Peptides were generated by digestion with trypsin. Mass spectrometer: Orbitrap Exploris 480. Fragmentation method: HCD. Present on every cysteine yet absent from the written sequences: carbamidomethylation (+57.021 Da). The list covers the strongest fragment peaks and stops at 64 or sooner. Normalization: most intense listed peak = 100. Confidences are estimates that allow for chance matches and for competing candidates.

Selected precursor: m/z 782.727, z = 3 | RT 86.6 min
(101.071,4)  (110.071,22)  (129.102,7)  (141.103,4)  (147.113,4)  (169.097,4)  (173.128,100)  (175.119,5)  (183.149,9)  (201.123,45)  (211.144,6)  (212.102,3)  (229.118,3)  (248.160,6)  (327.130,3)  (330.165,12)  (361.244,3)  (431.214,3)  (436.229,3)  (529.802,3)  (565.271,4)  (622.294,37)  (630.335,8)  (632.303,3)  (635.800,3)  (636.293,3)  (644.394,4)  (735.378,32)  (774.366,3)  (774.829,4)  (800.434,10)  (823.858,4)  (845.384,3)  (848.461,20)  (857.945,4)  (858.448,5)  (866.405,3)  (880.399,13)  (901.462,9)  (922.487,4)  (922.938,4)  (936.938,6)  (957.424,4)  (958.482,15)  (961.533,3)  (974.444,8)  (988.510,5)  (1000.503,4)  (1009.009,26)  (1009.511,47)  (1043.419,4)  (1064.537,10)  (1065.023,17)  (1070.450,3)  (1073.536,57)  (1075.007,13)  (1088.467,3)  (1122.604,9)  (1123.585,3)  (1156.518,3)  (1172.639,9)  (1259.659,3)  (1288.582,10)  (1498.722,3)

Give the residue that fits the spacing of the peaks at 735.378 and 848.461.
For a gap of 113.083, the match is leucine or isoleucine (L/I), with residue mass 113.084.

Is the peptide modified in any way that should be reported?
No modifications to list.

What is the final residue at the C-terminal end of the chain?
R (arginine).

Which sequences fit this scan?
TVETNSDGRVDGGPILIGENFR
P(correct): 0.99
Other contenders: none close

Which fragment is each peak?
173.128 [a2], 175.119 [y1], 201.123 [b2], 212.102 [int(GGP)], 229.118 [int(VE)], 327.130 [int(DGGP)], 330.165 [b3], 431.214 [b4], 436.229 [y3], 529.802 [y9^2+], 565.271 [y4], 622.294 [y5], 735.378 [y6], 800.434 [y15^2+], 848.461 [y7], 857.945 [y16^2+], 858.448 [y16^2+ 13C], 901.462 [y17^2+], 958.482 [y18^2+], 1000.503 [y19-NH3^2+], 1009.009 [y19^2+], 1065.023 [y20-NH3^2+], 1073.536 [y20^2+], 1156.518 [b11-H2O], 1172.639 [y11], 1288.582 [b13], 1498.722 [b15]
Likely co-fragmented peptide: IPADCSVEFHPHGGSPAIHLSYDSPVLTK (4+, m/z 783.64): 147.113 [y1], 211.144 [b2], 248.160 [y2], 361.244 [y3], 644.394 [y6], 922.487 [y8], 1009.511 [y9], 1122.604 [y10], 1259.659 [y11]